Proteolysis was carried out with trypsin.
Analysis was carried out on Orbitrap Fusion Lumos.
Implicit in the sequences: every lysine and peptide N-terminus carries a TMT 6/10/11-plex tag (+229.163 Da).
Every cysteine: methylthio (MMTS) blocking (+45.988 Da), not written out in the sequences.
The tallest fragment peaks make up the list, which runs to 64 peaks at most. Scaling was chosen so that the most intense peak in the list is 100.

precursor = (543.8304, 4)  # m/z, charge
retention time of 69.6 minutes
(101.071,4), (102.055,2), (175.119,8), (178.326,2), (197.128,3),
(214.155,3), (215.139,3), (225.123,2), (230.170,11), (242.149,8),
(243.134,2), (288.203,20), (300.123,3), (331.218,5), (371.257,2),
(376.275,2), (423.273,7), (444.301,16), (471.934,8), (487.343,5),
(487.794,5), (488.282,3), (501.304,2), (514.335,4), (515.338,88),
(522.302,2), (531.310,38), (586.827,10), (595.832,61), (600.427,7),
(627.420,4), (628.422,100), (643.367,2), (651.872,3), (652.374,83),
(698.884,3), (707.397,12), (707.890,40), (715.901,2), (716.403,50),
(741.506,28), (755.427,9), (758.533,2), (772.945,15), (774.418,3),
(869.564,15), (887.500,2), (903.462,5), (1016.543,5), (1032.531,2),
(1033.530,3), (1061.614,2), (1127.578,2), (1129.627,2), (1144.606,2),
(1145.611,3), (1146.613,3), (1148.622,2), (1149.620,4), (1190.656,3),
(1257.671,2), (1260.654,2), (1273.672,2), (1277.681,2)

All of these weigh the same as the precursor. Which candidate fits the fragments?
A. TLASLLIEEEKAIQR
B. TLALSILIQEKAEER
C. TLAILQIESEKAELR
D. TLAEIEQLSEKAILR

(C)
The number of matched b and y ions is 4 for A, 6 for B, 18 for C and 5 for D.

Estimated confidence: 99%
Identified fragments: 101.071 (Q immonium), 102.055 (E immonium), 175.119 (y1), 214.155 (internal LQ-28), 215.139 (internal IE-28), 225.123 (internal IE-18), 230.170 (cleaved tag), 242.149 (internal LQ), 243.134 (internal IE), 288.203 (y2), 331.218 (b1), 423.273 (y5^2), 444.301 (b2), 487.343 (a3), 487.794 (y6^2), 488.282 (y4), 515.338 (b3), 522.302 (y7-18^2), 531.310 (y7^2), 586.827 (y8-18^2), 595.832 (y8^2), 600.427 (a4), 628.422 (b4), 643.367 (y9-18^2), 652.374 (y9^2), 707.397 (y10-18^2), 707.890 (y10-17^2), 716.403 (y10^2), 741.506 (b5), 772.945 (y11^2), 869.564 (b6), 1061.614 (y7), 1190.656 (y8)